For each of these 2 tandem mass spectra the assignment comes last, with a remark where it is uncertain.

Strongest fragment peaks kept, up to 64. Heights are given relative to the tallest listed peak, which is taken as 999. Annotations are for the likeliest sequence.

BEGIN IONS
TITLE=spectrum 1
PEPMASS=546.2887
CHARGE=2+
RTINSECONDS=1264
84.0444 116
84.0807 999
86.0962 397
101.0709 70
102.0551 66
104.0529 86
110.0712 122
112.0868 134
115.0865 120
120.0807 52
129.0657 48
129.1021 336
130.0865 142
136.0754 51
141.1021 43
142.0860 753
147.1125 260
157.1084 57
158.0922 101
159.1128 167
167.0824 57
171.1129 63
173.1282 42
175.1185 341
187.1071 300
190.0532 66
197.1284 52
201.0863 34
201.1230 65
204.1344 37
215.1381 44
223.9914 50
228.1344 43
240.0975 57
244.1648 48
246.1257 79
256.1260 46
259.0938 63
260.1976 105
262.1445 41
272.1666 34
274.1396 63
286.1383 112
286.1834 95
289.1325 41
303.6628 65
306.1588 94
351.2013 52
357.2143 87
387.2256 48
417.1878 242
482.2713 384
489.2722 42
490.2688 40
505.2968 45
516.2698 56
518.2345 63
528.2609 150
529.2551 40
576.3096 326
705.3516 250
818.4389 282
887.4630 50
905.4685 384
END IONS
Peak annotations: {"84.0444": "E-H2O immonium", "86.0962": "L/I immonium", "102.0551": "E immonium", "112.0868": "R-NH3 immonium", "157.1084": "y1-H2O+", "158.0922": "y1-NH3+", "159.1128": "a1+", "175.1185": "y1+", "256.1260": "b2-H2O+", "274.1396": "b2+", "387.2256": "b3+", "489.2722": "y4+", "516.2698": "b4+", "576.3096": "y5+", "705.3516": "y6+", "818.4389": "y7+", "887.4630": "y8-H2O+", "905.4685": "y8+"}
Rank 1: K[+58.0055]SLESINSR (likely, 75%); something else (unlikely, 25%)
Measured neutral mass: 1090.563 Da

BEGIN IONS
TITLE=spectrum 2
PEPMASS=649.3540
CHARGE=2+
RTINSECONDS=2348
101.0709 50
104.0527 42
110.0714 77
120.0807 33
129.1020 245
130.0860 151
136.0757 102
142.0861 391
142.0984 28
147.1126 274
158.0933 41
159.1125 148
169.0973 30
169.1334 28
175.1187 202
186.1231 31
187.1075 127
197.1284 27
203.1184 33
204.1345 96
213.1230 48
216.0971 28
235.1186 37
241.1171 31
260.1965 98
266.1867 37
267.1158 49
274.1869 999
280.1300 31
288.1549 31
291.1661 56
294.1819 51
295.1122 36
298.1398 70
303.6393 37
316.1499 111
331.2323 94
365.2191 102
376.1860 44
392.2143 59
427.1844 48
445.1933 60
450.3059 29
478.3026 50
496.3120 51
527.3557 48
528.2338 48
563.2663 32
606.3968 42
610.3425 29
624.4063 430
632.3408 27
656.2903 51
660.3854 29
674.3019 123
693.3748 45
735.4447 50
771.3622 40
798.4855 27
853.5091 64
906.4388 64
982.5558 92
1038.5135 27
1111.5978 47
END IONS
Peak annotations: {"101.0709": "Q immonium", "129.1020": "y1-H2O+", "130.0860": "y1-NH3+", "147.1126": "y1+", "159.1125": "a1+", "260.1965": "y2+", "288.1549": "a2+", "294.1819": "int(PPV)", "298.1398": "b2-H2O+", "316.1499": "b2+", "331.2323": "y3+", "365.2191": "int(PPVA)", "427.1844": "b3-H2O+", "445.1933": "b3+", "478.3026": "int(PPVAL)", "527.3557": "y5+", "528.2338": "b4-H2O+", "624.4063": "y6+", "656.2903": "b5-H2O+", "674.3019": "b5+", "735.4447": "y7-NH3+", "853.5091": "y8+", "982.5558": "y9+", "1038.5135": "b9+", "1111.5978": "y10+"}
Rank 1: K[+58.0055]EETQPPVALK (likely, 75%); something else (unlikely, 25%)
Measured neutral mass: 1296.693 Da

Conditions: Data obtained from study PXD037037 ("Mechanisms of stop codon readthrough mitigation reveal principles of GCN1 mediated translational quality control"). Species listed for the study: Caenorhabditis elegans and Homo sapiens. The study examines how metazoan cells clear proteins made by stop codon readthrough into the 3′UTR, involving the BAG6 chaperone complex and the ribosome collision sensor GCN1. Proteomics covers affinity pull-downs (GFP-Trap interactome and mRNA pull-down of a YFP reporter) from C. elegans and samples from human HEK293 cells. The proteins had been digested by trypsin. Instrument = Q Exactive HF; fragmentation = HCD.